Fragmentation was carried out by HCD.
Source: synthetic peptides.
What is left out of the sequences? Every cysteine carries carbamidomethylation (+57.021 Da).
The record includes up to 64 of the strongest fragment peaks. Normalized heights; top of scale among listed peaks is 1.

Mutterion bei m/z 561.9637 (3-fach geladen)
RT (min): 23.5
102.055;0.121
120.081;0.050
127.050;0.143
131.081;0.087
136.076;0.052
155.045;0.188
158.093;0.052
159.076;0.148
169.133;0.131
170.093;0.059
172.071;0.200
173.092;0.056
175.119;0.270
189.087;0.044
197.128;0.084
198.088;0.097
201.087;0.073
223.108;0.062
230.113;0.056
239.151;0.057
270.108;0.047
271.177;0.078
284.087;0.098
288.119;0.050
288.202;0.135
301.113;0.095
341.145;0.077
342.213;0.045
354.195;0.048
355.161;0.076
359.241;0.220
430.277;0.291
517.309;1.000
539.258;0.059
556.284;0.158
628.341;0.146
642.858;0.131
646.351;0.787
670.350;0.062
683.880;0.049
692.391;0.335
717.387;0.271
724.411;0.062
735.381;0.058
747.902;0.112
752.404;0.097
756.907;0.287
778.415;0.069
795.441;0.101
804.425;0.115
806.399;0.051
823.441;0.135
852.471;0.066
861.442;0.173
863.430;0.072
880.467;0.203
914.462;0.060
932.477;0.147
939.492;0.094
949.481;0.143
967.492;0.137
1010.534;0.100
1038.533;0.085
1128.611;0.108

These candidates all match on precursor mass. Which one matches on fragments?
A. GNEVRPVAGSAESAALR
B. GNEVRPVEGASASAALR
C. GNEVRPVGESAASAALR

Option A: GNEVRPVAGSAESAALR.

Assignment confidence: secure
Assignments: E immonium (102.055); SA-CO internal (131.081); b2-NH3+ (155.045); y1-NH3+ (158.093); SA internal (159.076); PV-CO internal (169.133); b2+ (172.071); AE-CO internal (173.092); y1+ (175.119); PV internal (197.128); AE internal (201.087); SAA internal (230.113); SAE-H2O internal (270.108); y2-NH3+ (271.177); b3-NH3+ (284.087); SAE internal (288.119); y2+ (288.202); b3+ (301.113); y3-NH3+ (342.213); y3+ (359.241); y4+ (430.277); y5+ (517.309); b5-NH3+ (539.258); b5+ (556.284); y6-H2O+ (628.341); y13++ (642.858); y6+ (646.351); y14-NH3++ (683.880); y14++ (692.391); y7+ (717.387); a7+ (724.411); b7-NH3+ (735.381); y15-H2O++ (747.902); b7+ (752.404); y15++ (756.907); a8+ (795.441); y8+ (804.425); b8+ (823.441); a9+ (852.471); y9+ (861.442); b9-NH3+ (863.430); b9+ (880.467); y10-H2O+ (914.462); y10+ (932.477); b10-H2O+ (949.481); b10+ (967.492); a11+ (1010.534); b11+ (1038.533); y12+ (1128.611)